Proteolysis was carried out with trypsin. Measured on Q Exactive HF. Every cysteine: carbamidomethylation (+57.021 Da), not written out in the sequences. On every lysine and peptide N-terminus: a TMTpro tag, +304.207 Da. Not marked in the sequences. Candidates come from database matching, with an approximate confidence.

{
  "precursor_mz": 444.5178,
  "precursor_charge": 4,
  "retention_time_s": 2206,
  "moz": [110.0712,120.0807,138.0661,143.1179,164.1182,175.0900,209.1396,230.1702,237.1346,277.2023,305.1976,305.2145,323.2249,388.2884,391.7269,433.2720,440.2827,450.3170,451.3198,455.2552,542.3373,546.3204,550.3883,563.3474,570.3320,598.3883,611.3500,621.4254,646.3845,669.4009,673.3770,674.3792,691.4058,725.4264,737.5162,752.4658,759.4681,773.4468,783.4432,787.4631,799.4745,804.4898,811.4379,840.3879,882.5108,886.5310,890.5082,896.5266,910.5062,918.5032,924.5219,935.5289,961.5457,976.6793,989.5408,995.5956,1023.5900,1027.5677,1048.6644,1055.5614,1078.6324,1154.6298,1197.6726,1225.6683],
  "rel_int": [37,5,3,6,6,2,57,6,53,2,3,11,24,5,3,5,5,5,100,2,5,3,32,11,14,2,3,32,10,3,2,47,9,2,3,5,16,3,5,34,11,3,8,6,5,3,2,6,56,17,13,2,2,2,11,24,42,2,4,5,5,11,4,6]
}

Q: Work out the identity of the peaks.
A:
y1: 451.32
y2: 550.39
y3: 621.43
y4: 752.47
b4: 725.43
b5^2: 391.73
b6: 910.51
b7: 1023.59
b8: 1154.63
b9: 1225.67
a6: 882.51
a7: 995.60
a9: 1197.67
H immonium: 110.07
tag ion: 305.21

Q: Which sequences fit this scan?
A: HVPSGQIMAVK
Confidence in the match: very strong, 99%

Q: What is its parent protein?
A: mitogen-activated protein kinase kinase (Map2k6, A0ABK0M3C5), residues 73 to 83.

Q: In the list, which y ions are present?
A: y1, y2, y3 and y4.

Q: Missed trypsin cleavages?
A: It has none.

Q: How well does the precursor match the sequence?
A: Using the theoretical m/z of 444.5178, one obtains an error of 0.0 ppm.